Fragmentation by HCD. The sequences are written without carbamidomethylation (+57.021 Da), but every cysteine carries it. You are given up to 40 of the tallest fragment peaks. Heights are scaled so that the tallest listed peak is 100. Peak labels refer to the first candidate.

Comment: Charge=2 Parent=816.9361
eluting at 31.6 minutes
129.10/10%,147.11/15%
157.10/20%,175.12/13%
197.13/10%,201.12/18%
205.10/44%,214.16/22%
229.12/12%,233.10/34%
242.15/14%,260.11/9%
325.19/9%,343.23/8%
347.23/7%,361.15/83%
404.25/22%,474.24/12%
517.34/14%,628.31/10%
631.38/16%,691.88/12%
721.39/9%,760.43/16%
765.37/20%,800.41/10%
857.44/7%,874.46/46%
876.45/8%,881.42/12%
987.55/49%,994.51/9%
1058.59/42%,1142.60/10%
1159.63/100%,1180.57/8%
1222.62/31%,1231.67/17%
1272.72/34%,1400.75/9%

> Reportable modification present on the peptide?
No, none.

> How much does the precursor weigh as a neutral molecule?
It is 1631.858 Da, since (m/z − 1.00728) × 2 gives that value.

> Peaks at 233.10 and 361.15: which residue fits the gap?
The observed gap, 128.05, agrees with the residue mass of glutamine (Q), 128.06.

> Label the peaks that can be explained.
y(1)+ +K = 147.11, y(3)+ +TV = 347.23, y(4)+ +G = 404.25, y(5)+ +L = 517.34, y(6)+ +N = 631.38, y(7)+ +E = 760.43, y(8)+ +N = 874.46, y(9)+ +L = 987.55, y(10)+ +A = 1058.59, y(11)+ +T = 1159.63, y(12)+ +I = 1272.72, y(13)+ +Q = 1400.75, b(2)+ +TM = 233.10, b(3)+ +Q = 361.15, b(4)+ +I = 474.24, y(1)-H2O+ = 129.10, y(8)-NH3+ = 857.44, y(11)-NH3+ = 1142.60, y(13)-H2O++ = 691.88, b(6)-H2O+ = 628.31, a(2)+ = 205.10, int TV = 201.12, int QI-CO = 214.16, int QI = 242.15, int MQ = 260.11

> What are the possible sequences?
TMQITALNENLGTVK (prob. 99%)

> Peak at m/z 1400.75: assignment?
The identity of the m/z 1400.75 peak is y(13)+: the last 13 residues (QITALNENLGTVK), charge 1+.

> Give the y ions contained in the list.
y1, y3, y4, y5, y6, y7, y8, y9, y10, y11, y12 and y13.